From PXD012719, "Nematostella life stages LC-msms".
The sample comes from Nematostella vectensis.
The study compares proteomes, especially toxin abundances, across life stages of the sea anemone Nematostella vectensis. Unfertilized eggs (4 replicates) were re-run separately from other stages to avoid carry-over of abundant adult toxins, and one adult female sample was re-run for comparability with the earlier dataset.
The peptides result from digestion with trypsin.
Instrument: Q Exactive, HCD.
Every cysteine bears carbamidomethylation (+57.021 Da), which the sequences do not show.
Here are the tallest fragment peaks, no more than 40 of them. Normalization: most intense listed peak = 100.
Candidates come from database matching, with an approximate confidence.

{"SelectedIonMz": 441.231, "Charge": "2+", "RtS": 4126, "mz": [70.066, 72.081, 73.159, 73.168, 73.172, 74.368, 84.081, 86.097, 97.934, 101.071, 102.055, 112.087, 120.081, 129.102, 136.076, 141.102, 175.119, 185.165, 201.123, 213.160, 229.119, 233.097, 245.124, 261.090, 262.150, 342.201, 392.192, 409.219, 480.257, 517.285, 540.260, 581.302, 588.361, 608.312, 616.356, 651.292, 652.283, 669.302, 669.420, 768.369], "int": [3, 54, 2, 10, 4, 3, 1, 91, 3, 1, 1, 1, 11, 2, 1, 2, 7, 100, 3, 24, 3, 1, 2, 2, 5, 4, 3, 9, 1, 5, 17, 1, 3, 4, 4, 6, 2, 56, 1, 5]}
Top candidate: LVEMFSR (very strong)
Chemical formula: C39H64N10O11S; Calculated mass: 880.4477 Da; Explained intensity: 88%; Bonds covered: 6 of 6; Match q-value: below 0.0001; Neutral mass: 880.447 Da; Residues whose order the peaks leave open: none
Peak identities: {"72.081": "Imm-V", "86.097": "Imm-L/I", "102.055": "Imm-E", "112.087": "Imm-R-NH3", "120.081": "Imm-F", "175.119": "y1+", "185.165": "a2+", "201.123": "VE-CO internal", "213.160": "b2+", "229.119": "VE internal", "233.097": "EM-CO internal", "245.124": "y2-NH3+", "261.090": "EM internal", "262.150": "y2+", "342.201": "b3+", "392.192": "y3-NH3+", "409.219": "y3+", "540.260": "y4+", "651.292": "y5-H2O+", "669.302": "y5+", "768.369": "y6+"}
Probably co-isolated: RFVNVVQTFGR/3 at m/z 441.58, with y4+ 480.257, b4+ 517.285, y5+ 608.312, b5+ 616.356